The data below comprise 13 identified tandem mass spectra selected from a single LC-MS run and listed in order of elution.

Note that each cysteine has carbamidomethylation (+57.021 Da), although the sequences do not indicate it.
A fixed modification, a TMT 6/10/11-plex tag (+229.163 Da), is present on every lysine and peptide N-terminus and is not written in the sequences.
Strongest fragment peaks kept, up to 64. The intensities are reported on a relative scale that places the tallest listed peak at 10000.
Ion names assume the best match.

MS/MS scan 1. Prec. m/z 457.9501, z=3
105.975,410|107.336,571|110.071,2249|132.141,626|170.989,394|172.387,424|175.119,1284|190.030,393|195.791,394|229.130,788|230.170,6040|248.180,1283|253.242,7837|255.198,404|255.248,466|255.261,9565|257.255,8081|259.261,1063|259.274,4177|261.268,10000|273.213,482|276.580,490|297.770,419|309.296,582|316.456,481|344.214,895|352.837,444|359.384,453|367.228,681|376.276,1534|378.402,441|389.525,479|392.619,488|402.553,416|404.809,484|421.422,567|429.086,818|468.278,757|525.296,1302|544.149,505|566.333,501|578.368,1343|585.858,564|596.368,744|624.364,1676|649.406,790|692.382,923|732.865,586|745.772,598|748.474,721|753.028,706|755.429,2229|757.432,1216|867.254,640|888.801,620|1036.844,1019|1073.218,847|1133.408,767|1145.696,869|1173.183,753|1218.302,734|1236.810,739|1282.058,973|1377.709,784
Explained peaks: imm H at 110.071, cleaved tag at 230.170, b1 at 367.228, y1 at 376.276, b2 at 468.278, b3 at 525.296, y3 at 578.368, a4 at 596.368, b4 at 624.364, y4 at 649.406, y5 at 748.474
Putative IDs:
1. HTGVVATTK (fairly high)
Formula: C55[13C]8H108N14[15N]2O17 | Precursor error: -0.2 ppm | Intensity explained: 20%

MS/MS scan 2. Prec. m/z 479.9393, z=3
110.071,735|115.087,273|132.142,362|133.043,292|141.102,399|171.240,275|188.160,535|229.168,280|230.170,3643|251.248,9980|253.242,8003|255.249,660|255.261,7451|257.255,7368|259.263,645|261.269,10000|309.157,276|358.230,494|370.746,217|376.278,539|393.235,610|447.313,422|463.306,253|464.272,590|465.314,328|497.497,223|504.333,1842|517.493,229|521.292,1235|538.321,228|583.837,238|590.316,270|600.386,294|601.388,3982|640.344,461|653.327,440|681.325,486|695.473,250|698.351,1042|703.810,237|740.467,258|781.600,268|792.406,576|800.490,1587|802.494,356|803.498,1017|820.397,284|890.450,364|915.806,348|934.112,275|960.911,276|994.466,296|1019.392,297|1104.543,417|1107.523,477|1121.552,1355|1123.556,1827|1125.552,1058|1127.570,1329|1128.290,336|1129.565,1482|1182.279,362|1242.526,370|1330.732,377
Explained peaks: imm C(cam) at 133.043, cleaved tag at 230.170, y1 at 376.278, b1 at 393.235, y2 at 447.313, b2 at 464.272, y3 at 504.333, b3 at 521.292, y4 at 601.388, a4 at 653.327, b4 at 681.325, y5-NH3 at 740.467, b5-NH3 at 820.397
Putative IDs:
1. YAGCRPGAK (fairly high)
Formula: C57[13C]8H106N16[15N]2O16S | Precursor error: -0.2 ppm | Intensity explained: 18% | Protein match: Fibronectin type-III domain-containing protein (MGAL_10B018343, A0A8B6G0F8) | Species: Mytilus galloprovincialis

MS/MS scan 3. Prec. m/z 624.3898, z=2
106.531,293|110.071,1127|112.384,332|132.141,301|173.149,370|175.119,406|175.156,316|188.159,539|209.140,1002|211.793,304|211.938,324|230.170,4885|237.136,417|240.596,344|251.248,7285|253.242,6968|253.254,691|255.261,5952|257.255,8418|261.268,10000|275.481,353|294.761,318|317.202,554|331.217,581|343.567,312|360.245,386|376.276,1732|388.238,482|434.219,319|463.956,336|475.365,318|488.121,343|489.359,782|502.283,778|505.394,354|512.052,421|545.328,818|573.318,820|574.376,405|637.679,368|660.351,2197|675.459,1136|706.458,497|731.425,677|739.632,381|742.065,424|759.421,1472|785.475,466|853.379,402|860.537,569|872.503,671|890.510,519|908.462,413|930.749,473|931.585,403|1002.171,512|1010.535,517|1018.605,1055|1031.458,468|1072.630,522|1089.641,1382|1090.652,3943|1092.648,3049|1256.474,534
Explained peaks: cleaved tag at 230.170, b1 at 317.202, a2 at 360.245, y1 at 376.276, b2 at 388.238, y2 at 489.359, b3 at 502.283, a4 at 545.328, b4 at 573.318, b5 at 660.351, y4 at 675.459, a6 at 731.425, b6 at 759.421, y6 at 860.537, b7 at 872.503, y7 at 931.585
Putative IDs:
1. SANASVLK (fairly high)
Formula: C49[13C]8H100N12[15N]2O16 | Precursor error: -0.0 ppm | Intensity explained: 22% | Protein match: Rho GTPase-activating protein 8 (MGAL_10B034642, A0A8B6DT77) | Species: Mytilus galloprovincialis

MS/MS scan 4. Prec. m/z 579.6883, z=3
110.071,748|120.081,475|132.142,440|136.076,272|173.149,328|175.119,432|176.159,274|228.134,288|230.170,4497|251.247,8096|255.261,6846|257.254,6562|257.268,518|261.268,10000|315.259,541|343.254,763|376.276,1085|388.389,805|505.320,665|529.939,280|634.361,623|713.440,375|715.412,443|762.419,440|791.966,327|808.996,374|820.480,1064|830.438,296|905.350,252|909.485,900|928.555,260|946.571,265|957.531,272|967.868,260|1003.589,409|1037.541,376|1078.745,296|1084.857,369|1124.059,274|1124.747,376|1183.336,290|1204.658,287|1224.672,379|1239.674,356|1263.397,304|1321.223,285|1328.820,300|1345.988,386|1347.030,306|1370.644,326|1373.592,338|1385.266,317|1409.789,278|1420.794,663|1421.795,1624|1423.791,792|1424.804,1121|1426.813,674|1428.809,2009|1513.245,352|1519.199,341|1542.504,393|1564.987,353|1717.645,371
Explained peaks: imm F at 120.081, cleaved tag at 230.170, a1 at 315.259, b1 at 343.254, y1 at 376.276, y2 at 505.320, y3 at 634.361, y4 at 762.419, y5 at 909.485, y6 at 1037.541
Putative IDs:
1. LKQFQEEK (fairly high)
Formula: C71[13C]12H136N15[15N]3O21 | Precursor error: -0.6 ppm | Intensity explained: 16% | Protein match: UBX domain-containing protein (MGAL_10B046243, A0A8B6HBE5) | Species: Mytilus galloprovincialis

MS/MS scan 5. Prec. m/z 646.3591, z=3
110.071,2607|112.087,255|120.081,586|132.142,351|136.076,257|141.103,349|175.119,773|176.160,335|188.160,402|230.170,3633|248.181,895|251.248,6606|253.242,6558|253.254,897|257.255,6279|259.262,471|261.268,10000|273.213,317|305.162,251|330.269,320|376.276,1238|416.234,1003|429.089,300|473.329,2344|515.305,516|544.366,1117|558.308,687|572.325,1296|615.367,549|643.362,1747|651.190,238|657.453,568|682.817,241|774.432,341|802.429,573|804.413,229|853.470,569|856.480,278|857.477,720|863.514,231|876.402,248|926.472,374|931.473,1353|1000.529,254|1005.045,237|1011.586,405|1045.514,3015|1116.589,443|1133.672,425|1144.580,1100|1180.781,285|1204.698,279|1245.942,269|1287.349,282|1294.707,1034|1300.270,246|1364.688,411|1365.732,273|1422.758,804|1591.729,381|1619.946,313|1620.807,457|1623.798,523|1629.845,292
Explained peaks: imm R-NH3 at 112.087, imm F at 120.081, y1 at 175.119, cleaved tag at 230.170, a1 at 273.213, y2-NH3 at 305.162, b2 at 416.234, b3 at 515.305, b4 at 572.325, a5 at 615.367, b5 at 643.362, b8 at 926.472, y6 at 1011.586, y9 at 1294.707, y10 at 1365.732, y11 at 1422.758
Putative IDs:
1. ADVGAPADGKFQFR (fairly high)
Formula: C82[13C]8H139N21[15N]2O24 | Precursor error: -0.9 ppm | Intensity explained: 20% | Protein match: Small subunit ribosomal protein S10e (MGAL_10B009147, A0A8B6F519) | Species: Mytilus galloprovincialis

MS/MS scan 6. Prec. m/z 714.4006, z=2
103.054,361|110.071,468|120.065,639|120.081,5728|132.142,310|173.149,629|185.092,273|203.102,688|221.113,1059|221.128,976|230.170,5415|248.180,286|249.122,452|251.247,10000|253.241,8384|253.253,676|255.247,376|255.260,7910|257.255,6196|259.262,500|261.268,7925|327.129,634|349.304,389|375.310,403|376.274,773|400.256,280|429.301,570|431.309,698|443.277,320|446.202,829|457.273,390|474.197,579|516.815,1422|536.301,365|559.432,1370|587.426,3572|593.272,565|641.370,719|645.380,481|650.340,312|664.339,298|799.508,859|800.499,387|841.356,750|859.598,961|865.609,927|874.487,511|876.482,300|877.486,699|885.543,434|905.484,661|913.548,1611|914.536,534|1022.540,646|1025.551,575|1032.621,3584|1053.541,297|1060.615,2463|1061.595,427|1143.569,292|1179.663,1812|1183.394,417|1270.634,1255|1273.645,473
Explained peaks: y1 at 120.065, imm F at 120.081, y2-H2O at 203.102, y2 at 221.113, cleaved tag at 230.170, internal PDGG at 327.129, b5++ at 457.273, internal PDGGF at 474.197, a1 at 559.432, b1 at 587.426, b3 at 799.508, b5 at 913.548, a6 at 1032.621, b6 at 1060.615
Putative IDs:
1. KPDGGFFTT (high)
Formula: C61[13C]8H104N12[15N]2O18 | Precursor error: +0.3 ppm | Intensity explained: 30% | Protein match: Uncharacterized protein (MGAL_10B084806, A0A8B6GU24) | Species: Mytilus galloprovincialis

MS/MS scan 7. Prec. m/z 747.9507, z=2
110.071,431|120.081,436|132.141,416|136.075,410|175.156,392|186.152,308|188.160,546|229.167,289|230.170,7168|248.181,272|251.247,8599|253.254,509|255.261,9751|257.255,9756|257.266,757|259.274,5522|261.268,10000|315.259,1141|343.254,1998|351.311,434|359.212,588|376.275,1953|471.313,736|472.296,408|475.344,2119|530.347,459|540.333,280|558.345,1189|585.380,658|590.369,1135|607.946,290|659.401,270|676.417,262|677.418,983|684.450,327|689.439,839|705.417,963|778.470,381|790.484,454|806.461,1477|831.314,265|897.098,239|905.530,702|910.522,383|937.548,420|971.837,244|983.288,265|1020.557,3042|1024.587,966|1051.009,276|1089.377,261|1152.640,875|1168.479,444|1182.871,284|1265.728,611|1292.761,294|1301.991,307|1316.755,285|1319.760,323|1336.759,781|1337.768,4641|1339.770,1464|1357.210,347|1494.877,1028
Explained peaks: imm F at 120.081, cleaved tag at 230.170, a1 at 315.259, b1 at 343.254, y1 at 376.275, b2 at 471.313, y2 at 475.344, a3 at 530.347, b3-H2O at 540.333, b3 at 558.345, y3 at 590.369, a4 at 677.418, y4 at 689.439, b4 at 705.417, a5 at 778.470, y5 at 790.484, b5 at 806.461, b6 at 905.530, y6 at 937.548, b7 at 1020.557, y7 at 1024.587, y8 at 1152.640
Putative IDs:
1. LQSFTVDVK (high)
Formula: C63[13C]8H117N13[15N]2O19 | Precursor error: +0.6 ppm | Intensity explained: 32% | Protein match: Filamin (MGAL_10B076693, A0A8B6H907) | Species: Mytilus galloprovincialis

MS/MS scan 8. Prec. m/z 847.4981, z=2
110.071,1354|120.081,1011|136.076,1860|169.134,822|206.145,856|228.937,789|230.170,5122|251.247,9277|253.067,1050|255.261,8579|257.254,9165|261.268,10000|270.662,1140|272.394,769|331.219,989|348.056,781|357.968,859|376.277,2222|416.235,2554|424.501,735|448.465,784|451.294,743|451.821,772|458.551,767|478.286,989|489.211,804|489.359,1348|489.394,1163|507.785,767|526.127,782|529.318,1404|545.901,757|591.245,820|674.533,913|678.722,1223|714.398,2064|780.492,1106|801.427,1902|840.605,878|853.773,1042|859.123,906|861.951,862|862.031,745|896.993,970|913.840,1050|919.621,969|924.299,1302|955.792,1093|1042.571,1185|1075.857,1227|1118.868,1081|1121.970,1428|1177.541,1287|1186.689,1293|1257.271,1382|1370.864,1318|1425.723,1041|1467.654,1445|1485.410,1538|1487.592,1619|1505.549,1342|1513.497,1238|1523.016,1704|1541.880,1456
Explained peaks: imm Y at 136.076, cleaved tag at 230.170, y1 at 376.277, b2 at 416.235, y2 at 489.359, b3 at 529.318, b5 at 714.398, b6 at 801.427, b8 at 1042.571
Putative IDs:
1. ADLANSIQYLK (fairly high)
Formula: C71[13C]8H130N16[15N]2O22 | Precursor error: +0.0 ppm | Intensity explained: 18% | Protein match: DH domain-containing protein (MGAL_10B005395, A0A8B6DTK3) | Species: Mytilus galloprovincialis

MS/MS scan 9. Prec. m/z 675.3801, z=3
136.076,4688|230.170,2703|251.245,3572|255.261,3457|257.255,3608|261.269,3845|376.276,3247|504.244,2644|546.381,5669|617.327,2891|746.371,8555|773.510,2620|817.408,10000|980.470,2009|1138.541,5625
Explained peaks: imm Y at 136.076, cleaved tag at 230.170, y1 at 376.276, b3 at 504.244, y3 at 546.381, b4 at 617.327, b5 at 746.371, y5 at 773.510, b6 at 817.408, b7 at 980.470, b9 at 1138.541
Putative IDs:
1. GGCLEAYTGIVQGLK (high)
Formula: C84[13C]8H152N20[15N]2O26S | Precursor error: +0.3 ppm | Intensity explained: 78% | Protein match: Importin N-terminal domain-containing protein (MGAL_10B008018, A0A8B6EVV6) | Species: Mytilus galloprovincialis

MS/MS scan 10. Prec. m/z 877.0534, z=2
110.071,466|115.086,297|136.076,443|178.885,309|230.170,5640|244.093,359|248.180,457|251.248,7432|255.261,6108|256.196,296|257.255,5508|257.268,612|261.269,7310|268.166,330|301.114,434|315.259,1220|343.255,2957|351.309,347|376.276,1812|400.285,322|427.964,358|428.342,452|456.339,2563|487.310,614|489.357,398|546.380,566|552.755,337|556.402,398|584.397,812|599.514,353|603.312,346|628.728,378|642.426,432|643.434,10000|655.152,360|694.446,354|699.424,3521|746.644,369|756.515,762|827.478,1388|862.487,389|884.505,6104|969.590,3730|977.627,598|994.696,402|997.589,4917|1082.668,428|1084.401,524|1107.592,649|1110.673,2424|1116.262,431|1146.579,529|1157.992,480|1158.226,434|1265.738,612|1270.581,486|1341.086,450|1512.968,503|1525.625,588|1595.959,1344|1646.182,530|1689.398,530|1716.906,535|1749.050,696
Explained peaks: cleaved tag at 230.170, internal QD at 244.093, internal IPG at 268.166, internal DQG at 301.114, a1 at 315.259, b1 at 343.255, y1 at 376.276, a2 at 428.342, b2 at 456.339, y2 at 489.357, y3 at 546.380, a3 at 556.402, b3 at 584.397, y4 at 643.434, b4 at 699.424, y5 at 756.515, b5 at 827.478, b6 at 884.505, a7 at 969.590, b7 at 997.589, b8 at 1110.673
Putative IDs:
1. LLQDQGIIPGIK (high)
Formula: C75[13C]8H143N17[15N]2O21 | Precursor error: +0.4 ppm | Intensity explained: 53%

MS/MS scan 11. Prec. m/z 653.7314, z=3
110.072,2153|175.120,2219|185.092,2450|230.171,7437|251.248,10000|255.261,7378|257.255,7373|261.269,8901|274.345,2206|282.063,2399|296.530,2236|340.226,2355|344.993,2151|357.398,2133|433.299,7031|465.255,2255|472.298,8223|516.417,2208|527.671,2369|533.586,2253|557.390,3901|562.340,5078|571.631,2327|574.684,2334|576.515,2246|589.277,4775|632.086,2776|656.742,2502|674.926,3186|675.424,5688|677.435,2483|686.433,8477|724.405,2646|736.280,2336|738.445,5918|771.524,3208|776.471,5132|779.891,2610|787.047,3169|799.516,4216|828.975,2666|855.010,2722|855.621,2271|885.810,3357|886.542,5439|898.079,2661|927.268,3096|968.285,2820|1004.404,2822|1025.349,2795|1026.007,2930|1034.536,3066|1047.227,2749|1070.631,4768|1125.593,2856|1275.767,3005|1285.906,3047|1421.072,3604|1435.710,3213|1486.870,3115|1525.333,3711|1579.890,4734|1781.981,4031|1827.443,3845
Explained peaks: cleaved tag at 230.171, y2 at 433.299, b3 at 557.390, y3 at 562.340, y4 at 675.424, b4 at 686.433, a5 at 771.524, y5 at 776.471, b5 at 799.516, b6 at 886.542, b8 at 1070.631
Putative IDs:
1. LTLELSPSITLEGK (high)
Formula: C83[13C]8H157N17[15N]2O27 | Precursor error: +0.9 ppm | Intensity explained: 25% | Protein match: Tripartite motif-containing protein 2/3 (MGAL_10B088142, A0A8B6EQ81) | Species: Mytilus galloprovincialis

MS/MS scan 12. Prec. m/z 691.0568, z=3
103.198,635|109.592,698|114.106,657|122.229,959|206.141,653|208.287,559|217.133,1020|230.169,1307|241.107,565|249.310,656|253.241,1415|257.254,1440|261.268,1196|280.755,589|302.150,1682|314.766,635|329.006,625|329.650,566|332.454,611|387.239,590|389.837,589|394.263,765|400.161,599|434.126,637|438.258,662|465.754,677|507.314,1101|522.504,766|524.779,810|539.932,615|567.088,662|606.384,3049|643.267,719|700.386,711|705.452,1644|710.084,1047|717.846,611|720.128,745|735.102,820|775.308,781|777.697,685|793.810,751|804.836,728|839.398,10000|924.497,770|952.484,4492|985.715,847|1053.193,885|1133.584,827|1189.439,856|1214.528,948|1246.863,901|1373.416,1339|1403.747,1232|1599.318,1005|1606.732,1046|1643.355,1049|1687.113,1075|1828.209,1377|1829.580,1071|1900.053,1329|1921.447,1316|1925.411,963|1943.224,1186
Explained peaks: cleaved tag at 230.169, internal PFG at 302.150, y2 at 507.314, y3 at 606.384, y4 at 705.452, b5 at 839.398, b6 at 952.484
Putative IDs:
1. YTTEDIPFGLVVMK (fairly high)
Formula: C91[13C]8H157N17[15N]2O26S | Precursor error: +0.4 ppm | Intensity explained: 32% | Protein match: Opine dehydrogenase domain-containing protein (MGAL_10B022200, A0A8B6EE00) | Species: Mytilus galloprovincialis

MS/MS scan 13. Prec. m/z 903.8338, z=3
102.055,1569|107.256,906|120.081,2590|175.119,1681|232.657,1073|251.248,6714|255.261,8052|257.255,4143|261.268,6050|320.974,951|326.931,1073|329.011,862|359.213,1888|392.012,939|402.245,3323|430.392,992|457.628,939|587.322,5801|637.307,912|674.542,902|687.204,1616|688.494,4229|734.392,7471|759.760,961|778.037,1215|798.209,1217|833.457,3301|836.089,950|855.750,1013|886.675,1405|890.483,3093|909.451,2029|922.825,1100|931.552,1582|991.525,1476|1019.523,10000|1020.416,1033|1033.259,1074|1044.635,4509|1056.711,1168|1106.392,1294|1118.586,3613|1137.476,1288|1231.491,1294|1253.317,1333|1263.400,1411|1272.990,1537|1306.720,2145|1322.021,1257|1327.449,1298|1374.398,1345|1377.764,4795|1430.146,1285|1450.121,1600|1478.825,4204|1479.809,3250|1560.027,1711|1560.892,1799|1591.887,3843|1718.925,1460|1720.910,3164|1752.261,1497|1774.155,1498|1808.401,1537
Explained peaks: imm E at 102.055, imm F at 120.081, y1 at 175.119, b1 at 359.213, y3 at 402.245, b3 at 587.322, b4 at 734.392, b5 at 833.457, b6 at 890.483, y6 at 931.552, a7 at 991.525, b7 at 1019.523, y7 at 1044.635, b8 at 1118.586, y9 at 1306.720, y10 at 1377.764, y11 at 1478.825, y12 at 1591.887
Putative IDs:
1. ELDFVGEVITAFDLGKDQVR (high)
Formula: C117[13C]8H199N27[15N]2O37 | Precursor error: +0.2 ppm | Intensity explained: 44%

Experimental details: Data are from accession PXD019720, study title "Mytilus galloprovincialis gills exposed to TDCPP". Sample source (organism): Mytilus galloprovincialis. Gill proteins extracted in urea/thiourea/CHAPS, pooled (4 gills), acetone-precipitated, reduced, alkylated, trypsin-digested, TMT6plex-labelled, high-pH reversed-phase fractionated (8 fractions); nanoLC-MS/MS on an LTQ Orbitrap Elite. Conditions of this sample: run type: fraction series; material: gills; mixed conditions: control, solvent control (acetone) and TDCPP 10 µg/L at 7 and 28 days; extract: high pH reversed-phase peptide fraction; fraction: fraction 6. Digestion was done with trypsin. The peptides were measured on LTQ Orbitrap Elite.